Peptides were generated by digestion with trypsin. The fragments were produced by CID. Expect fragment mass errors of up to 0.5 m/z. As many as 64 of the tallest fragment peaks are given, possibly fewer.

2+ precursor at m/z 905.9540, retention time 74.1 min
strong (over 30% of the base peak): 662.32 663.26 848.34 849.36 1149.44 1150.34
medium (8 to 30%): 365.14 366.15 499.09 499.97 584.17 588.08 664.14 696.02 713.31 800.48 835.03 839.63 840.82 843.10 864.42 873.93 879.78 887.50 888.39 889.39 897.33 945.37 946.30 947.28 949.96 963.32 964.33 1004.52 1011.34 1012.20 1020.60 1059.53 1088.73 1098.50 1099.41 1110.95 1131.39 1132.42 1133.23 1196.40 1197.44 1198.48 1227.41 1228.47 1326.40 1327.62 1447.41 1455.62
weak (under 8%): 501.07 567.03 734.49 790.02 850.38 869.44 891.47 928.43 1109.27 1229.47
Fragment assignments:
* 365.14 = y3 +FAK
* 662.32 = y6 +PSL
* 848.34 = y7 +W
* 1011.34 = y8 +Y
* 1098.50 = y9 +S
* 1227.41 = y10 +E
* 1455.62 = y12 +EV
* 835.03 = y14^2 +NV
* 584.17 = b6
* 713.31 = b7 +E
* 963.32 = b9 +SY
* 1149.44 = b10 +W
* 945.37 = b9-H2O
* 1131.39 = b10-H2O
* 1132.42 = b10-NH3
* 1228.47 = b11-H2O
* 663.26 = y6 isotope
* 964.33 = b9 isotope
* 1012.20 = y8 isotope
* 1099.41 = y9 isotope
* 1133.23 = b10-NH3 isotope
* 1150.34 = b10 isotope
Top hit: AANVEVESYWPSLFAK
Estimated confidence: near certain
Other possibilities: nothing close
Modified residues: none
Formula: C85H123N19O25
Precursor error: -0.2 ppm
Explained intensity: 50%
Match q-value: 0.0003
Precursor neutral mass: 1809.893 Da